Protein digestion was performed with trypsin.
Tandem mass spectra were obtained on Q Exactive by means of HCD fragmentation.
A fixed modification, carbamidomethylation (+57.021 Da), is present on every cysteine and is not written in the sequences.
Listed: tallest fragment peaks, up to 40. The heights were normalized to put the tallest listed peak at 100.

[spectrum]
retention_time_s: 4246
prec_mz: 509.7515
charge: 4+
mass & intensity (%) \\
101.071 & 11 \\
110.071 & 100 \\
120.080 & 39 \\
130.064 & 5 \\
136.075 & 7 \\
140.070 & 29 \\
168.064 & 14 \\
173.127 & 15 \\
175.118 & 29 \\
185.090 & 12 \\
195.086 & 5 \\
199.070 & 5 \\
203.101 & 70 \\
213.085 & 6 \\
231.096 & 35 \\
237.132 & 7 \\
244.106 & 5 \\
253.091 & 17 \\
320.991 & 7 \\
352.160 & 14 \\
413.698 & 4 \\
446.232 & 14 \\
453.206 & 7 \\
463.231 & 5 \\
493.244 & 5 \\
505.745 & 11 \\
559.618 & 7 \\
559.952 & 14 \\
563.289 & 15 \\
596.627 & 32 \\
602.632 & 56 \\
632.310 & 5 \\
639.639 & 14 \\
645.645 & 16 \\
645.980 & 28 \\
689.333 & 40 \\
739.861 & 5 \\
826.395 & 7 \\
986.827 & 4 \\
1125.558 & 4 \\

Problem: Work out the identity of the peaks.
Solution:
| m/z | ion |
|---|---|
| 175.118 | y(1) +R |
| 446.232 | y(4) +GVD |
| 632.310 | y(5) +W |
| 689.333 | y(6) +G |
| 826.395 | y(7) +H |
| 413.698 | y(7)^2+ |
| 463.231 | y(8)^2+ +V |
| 563.289 | y(10)^2+ +IS |
| 559.618 | y(15)^3+ |
| 602.632 | y(16)^3+ +E |
| 645.645 | y(17)^3+ +E |
| 231.096 | b(2) +TE |
| 213.085 | b(2)-H2O |
| 203.101 | a(2) |
| 195.086 | internal HG |
| 237.132 | internal HV |
| 244.106 | internal GW |
| 253.091 | internal DH |
| 352.160 | internal DHV |
| 453.206 | internal SIDH |
| 110.071 | immonium H |
| 559.952 | y(15)^3+ isotope |
| 645.980 | y(17)^3+ isotope |

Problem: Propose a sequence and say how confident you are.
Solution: TEESIDHVISVHGWGVDR [99%]

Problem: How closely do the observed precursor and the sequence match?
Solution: A theoretical m/z of 509.7513 puts the error at +0.5 ppm.